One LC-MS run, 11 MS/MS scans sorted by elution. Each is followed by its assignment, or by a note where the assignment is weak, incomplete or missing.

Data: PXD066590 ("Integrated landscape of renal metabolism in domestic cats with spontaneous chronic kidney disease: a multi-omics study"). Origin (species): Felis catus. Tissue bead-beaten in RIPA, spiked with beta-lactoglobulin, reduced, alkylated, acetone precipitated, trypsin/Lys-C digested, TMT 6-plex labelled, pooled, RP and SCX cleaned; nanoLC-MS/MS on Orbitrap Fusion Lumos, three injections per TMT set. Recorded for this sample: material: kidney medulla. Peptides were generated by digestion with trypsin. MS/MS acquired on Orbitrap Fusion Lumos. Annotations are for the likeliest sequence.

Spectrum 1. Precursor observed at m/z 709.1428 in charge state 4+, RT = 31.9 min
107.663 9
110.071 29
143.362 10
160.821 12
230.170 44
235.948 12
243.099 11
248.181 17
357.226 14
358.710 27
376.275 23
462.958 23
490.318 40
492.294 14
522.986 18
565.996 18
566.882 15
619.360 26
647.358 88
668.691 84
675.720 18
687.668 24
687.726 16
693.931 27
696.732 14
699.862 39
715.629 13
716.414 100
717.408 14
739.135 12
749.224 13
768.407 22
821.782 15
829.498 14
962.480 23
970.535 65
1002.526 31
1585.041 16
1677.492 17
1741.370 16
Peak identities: 230.170 [whole tag], 358.710 [y4^2+], 376.275 [y1], 462.958 [b6^3+], 490.318 [y2], 619.360 [y3], 668.691 [b11^3+], 693.931 [b6^2+], 716.414 [y4], 829.498 [y5], 1002.526 [b11^2+]
Matches:
1. (tmt)-K(tmt)DTK(tmt)PEPM(ox)EEDLPENK(tmt) with an M+1 precursor (prob. 85%)
Backbone bonds with an ion: 6 of 15

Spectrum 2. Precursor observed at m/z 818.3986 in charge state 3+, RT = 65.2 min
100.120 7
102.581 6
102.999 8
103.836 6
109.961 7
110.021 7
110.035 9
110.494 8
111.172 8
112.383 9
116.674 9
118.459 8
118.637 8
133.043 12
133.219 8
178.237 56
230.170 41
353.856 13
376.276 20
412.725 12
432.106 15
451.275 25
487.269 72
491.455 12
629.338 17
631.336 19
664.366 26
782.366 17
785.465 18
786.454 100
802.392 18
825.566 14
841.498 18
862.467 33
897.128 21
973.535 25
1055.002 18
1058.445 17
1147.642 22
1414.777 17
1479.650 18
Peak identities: 133.043 [imm(C(cam))], 230.170 [whole tag], 376.276 [y1], 487.269 [b6^2+], 631.336 [b3-NH3], 664.366 [y3], 862.467 [y5], 973.535 [b6], 1479.650 [y10]
Matches:
1. (tmt)-DFRPIDPEC(cam)AC(cam)PTC(cam)QK(tmt) with an M+1 precursor (prob. 60%)

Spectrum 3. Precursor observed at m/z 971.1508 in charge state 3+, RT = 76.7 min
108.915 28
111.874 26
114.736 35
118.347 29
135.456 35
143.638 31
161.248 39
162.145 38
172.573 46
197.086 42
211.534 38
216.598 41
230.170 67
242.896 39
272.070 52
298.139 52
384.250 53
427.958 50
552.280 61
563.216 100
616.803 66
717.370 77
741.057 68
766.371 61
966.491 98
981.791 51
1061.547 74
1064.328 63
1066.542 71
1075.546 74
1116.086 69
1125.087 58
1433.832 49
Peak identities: 230.170 [whole tag], 298.139 [int. PAE], 552.280 [b7^2+], 563.216 [y5], 616.803 [b8^2+], 717.370 [y11^2+], 766.371 [b4], 966.491 [b6], 1066.542 [b15-H2O^2+], 1075.546 [b15^2+], 1116.086 [b16-H2O^2+], 1125.087 [b16^2+]
Matches:
1. (tmt)-FTC(cam)QVTHEGSTVEK(tmt)SVVPAEC(cam)S with an M+1 precursor (prob. 90%)
Backbone bonds with an ion: 8 of 21

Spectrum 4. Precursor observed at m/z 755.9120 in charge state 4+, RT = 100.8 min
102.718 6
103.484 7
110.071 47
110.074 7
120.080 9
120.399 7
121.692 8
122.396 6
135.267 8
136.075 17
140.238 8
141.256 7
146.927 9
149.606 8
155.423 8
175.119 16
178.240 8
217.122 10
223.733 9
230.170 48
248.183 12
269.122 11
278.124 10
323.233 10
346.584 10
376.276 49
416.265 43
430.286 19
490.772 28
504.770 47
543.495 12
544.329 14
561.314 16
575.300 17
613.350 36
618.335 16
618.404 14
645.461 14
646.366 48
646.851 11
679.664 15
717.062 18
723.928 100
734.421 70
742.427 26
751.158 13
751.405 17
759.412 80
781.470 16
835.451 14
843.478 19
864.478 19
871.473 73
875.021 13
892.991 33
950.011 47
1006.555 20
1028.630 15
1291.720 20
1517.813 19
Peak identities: 110.071 [imm(H)], 120.080 [imm(F)], 230.170 [whole tag], 269.122 [int. NGP], 323.233 [y3^2+], 376.276 [y1], 416.265 [y5^2+], 430.286 [b2], 504.770 [b7^2+], 561.314 [b8^2+], 618.335 [b9^2+], 645.461 [y3], 646.366 [y9^2+], 646.851 [b10^2+], 717.062 [y17^3+], 742.427 [b5], 751.158 [p-H2O^4+], 751.405 [p-NH3^4+], 759.412 [y11^2+], 843.478 [a6], 864.478 [y13^2+], 871.473 [b6], 892.991 [y14^2+], 950.011 [y15^2+], 1006.555 [y16^2+], 1291.720 [y9], 1517.813 [y11]
Matches:
1. (tmt)-VTPSQEHLNGPLPEPFTN(deam)GEIRK(tmt) with an M+1 precursor (prob. 80%)

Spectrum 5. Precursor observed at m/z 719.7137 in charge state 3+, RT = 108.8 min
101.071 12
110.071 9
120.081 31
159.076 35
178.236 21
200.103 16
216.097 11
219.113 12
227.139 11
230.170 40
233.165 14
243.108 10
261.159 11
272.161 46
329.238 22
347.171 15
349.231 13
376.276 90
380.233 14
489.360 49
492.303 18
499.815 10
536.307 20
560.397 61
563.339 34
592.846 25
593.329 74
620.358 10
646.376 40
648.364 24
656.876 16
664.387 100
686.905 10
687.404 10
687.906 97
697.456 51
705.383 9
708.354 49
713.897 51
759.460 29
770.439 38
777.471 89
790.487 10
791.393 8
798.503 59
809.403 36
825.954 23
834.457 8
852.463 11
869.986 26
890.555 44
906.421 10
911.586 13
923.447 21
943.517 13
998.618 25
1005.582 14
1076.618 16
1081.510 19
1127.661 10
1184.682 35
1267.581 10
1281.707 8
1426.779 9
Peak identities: 159.076 [int. GT], 216.097 [int. TN], 230.170 [whole tag], 329.238 [b1], 376.276 [y1], 492.303 [b2], 536.307 [y2], 563.339 [b3], 593.329 [y3], 646.376 [b4-H2O], 664.387 [b4], 708.354 [y4], 759.460 [b5-H2O], 777.471 [b5], 791.393 [y5-H2O], 809.403 [y5], 890.555 [b6], 906.421 [y6-NH3], 923.447 [y6], 1005.582 [b7], 1076.618 [b8], 1081.510 [y8], 1267.581 [y10]
Matches:
1. (tmt)-VYATILN(deam)AGTNTDGC(cam)K(tmt) (prob. 99%)
Backbone bonds with an ion: 14 of 15

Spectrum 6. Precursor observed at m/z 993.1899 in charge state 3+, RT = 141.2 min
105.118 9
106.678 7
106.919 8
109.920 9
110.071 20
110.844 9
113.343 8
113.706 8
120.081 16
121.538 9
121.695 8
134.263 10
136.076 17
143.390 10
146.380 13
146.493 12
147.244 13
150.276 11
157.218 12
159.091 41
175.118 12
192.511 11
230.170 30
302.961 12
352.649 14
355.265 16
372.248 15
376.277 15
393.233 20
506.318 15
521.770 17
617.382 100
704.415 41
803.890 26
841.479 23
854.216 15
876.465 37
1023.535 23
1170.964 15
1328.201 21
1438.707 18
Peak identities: 110.071 [imm(H)], 120.081 [imm(F)], 136.076 [imm(Y)], 159.091 [imm(W)], 230.170 [whole tag], 376.277 [y1], 393.233 [b1], 506.318 [b2], 617.382 [y4], 704.415 [y5], 841.479 [y6], 876.465 [b6], 1023.535 [b7], 1438.707 [b11]
Matches:
1. (tmt)-YIGPTDFQEGTWIGVELHSPSGK(tmt) with an M+1 precursor (prob. 90%)
Backbone bonds with an ion: 9 of 22

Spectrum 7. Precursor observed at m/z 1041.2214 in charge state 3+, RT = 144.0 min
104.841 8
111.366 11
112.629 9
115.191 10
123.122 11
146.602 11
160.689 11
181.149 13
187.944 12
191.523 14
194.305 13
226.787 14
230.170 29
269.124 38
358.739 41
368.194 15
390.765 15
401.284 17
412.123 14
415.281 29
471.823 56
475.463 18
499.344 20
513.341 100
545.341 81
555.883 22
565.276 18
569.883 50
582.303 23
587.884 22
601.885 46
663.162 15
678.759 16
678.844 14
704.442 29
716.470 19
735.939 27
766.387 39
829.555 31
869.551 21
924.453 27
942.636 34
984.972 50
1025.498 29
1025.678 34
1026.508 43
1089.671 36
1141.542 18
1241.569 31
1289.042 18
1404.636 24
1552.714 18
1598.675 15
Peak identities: 230.170 [whole tag], 269.124 [int. PGN], 358.739 [b2^2+], 368.194 [int. PGNV], 415.281 [b3^2+], 471.823 [b4^2+], 545.341 [b5^2+], 565.276 [y4-NH3], 582.303 [y4], 601.885 [b6^2+], 716.470 [b2], 735.939 [b9^2+], 766.387 [y6], 829.555 [b3], 924.453 [y8], 942.636 [b4], 1025.498 [y9], 1025.678 [b5-CH4SO], 1026.508 [y9 13C], 1089.671 [b5], 1241.569 [y11], 1404.636 [y12]
Matches:
1. (tmt)-K(tmt)EILM(ox)IPGNVFYTDTSAPSPYFR with an M+1 precursor (prob. 99%)
Backbone bonds with an ion: 12 of 22

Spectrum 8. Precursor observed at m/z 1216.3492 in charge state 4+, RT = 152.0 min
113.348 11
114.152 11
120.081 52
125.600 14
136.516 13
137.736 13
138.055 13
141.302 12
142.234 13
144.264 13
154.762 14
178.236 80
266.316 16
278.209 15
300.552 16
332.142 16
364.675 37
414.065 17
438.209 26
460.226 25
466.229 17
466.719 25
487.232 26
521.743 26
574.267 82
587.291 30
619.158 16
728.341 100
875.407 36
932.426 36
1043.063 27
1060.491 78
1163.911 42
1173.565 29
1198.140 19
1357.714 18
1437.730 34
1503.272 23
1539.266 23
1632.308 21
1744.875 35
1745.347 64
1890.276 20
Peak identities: 120.081 [imm(F)], 460.226 [b2], 487.232 [int. PGFGQ], 574.267 [b3], 728.341 [b5], 875.407 [b6], 932.426 [b7], 1060.491 [b8], 1173.565 [b9], 1198.140 [y17^2+], 1357.714 [y20^2+], 1437.730 [y21^2+], 1503.272 [y22^2+]
Matches:
1. (tmt)-DDNPGFGQLVTPEADAMC(cam)TAFHENEQRFLGK(tmt)YLYEIAR with an M+1 precursor (prob. 90%)
Backbone bonds with an ion: 11 of 37

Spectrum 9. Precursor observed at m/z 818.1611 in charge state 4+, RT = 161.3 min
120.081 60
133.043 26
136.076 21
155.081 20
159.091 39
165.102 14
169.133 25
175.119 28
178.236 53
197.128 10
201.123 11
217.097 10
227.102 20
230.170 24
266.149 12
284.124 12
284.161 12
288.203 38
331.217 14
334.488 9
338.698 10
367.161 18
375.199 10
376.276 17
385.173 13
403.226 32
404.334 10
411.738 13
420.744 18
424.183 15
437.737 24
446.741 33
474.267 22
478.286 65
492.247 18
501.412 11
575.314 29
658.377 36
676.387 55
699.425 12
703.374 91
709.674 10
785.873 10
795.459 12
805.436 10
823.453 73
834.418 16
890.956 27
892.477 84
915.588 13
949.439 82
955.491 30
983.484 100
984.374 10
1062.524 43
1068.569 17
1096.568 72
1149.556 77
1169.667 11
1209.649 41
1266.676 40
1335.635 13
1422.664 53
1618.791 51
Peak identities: 120.081 [imm(F)], 133.043 [imm(C(cam))], 155.081 [int. GP], 159.091 [imm(W)], 169.133 [int. PV-CO], 175.119 [y1], 197.128 [int. PV], 201.123 [int. SL], 227.102 [int. PE], 230.170 [whole tag], 266.149 [int. PVS-H2O], 284.124 [int. GPE], 284.161 [int. PVS], 288.203 [y2], 331.217 [b1], 385.173 [int. PEGT], 474.267 [y4], 478.286 [b2], 575.314 [y5], 658.377 [b4-H2O], 676.387 [b4], 703.374 [y6], 795.459 [a5], 823.453 [b5], 949.439 [y8], 955.491 [a6], 983.484 [b6], 1062.524 [y9], 1068.569 [a7], 1096.568 [b7], 1149.556 [y10], 1209.649 [b8], 1266.676 [b9], 1335.635 [y11], 1422.664 [y12], 1618.791 [y14]
Matches:
1. (tmt)-TFPTFC(cam)LLGPEGTPVSWSLMDQTGEIR with an M+1 precursor (prob. 99%)
Backbone bonds with an ion: 19 of 26

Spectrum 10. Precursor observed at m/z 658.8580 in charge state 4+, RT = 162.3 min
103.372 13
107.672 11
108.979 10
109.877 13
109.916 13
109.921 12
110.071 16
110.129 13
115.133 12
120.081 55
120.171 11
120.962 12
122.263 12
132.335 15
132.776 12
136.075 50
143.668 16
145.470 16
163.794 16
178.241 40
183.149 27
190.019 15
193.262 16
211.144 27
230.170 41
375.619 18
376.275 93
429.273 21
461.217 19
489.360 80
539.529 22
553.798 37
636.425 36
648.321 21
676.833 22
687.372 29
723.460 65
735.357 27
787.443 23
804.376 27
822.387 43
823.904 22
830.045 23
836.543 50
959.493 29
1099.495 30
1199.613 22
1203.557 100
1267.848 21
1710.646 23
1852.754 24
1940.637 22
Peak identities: 120.081 [imm(F)], 136.075 [imm(Y)], 230.170 [whole tag], 376.275 [y1], 489.360 [y2], 636.425 [y3], 648.321 [b4], 723.460 [y4], 735.357 [b5], 804.376 [b6-H2O], 822.387 [b6], 836.543 [y5], 1099.495 [b8]
Matches:
1. (tmt)-TMADSSYNLEVQNILSFLK(tmt) with an M+1 precursor (prob. 98%)
Backbone bonds with an ion: 9 of 18

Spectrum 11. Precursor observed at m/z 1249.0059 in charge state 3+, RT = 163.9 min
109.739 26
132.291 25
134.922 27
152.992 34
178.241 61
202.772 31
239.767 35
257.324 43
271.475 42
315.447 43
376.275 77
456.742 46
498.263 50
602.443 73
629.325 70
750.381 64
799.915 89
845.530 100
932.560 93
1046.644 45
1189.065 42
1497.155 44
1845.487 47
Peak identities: 376.275 [y1], 456.742 [b6^2+], 498.263 [b7-H2O^2+], 602.443 [y3], 629.325 [b9^2+], 750.381 [b12^2+], 799.915 [b13^2+], 845.530 [y6], 932.560 [y7]
Matches:
1. (tmt)-ATFPEHTIMAGNVVTGEMVEELILSGADIIK(tmt) with an M+1 precursor (prob. 90%)
Backbone bonds with an ion: 8 of 30